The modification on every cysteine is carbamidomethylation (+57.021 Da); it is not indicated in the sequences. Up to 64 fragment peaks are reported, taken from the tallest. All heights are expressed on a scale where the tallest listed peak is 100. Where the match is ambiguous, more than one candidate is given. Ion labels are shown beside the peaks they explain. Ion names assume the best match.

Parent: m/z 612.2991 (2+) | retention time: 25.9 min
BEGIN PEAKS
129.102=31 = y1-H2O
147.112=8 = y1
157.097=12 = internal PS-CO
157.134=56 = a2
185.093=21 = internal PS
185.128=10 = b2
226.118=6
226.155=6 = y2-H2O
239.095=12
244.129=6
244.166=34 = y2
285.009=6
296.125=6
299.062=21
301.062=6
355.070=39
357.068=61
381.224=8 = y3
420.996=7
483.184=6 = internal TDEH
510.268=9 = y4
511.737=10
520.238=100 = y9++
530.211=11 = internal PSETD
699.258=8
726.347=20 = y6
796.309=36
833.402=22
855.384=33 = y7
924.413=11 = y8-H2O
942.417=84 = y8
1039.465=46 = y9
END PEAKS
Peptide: ALPSETDEHPK, firm
Modifications: none
Precursor error: +0.5 ppm
Explained intensity: 67%
Bond coverage: 8 of 10
Protein: 60S ribosomal protein L18a (A0A3Q7GWS4)
Protein positions: 22-32
Neutral mass: 1222.584 Da
Order not fixed by the main ion series: A1-L2, T6-D7

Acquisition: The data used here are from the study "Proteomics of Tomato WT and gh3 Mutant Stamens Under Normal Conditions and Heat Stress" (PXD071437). Species: Solanum lycopersicum. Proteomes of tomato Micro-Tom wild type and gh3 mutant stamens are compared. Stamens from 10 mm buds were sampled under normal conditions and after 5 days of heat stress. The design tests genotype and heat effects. The sample: strain: Micro-Tom; material: stamens from 10 mm floral buds. Proteins were cut into peptides with trypsin. Acquired on Q Exactive.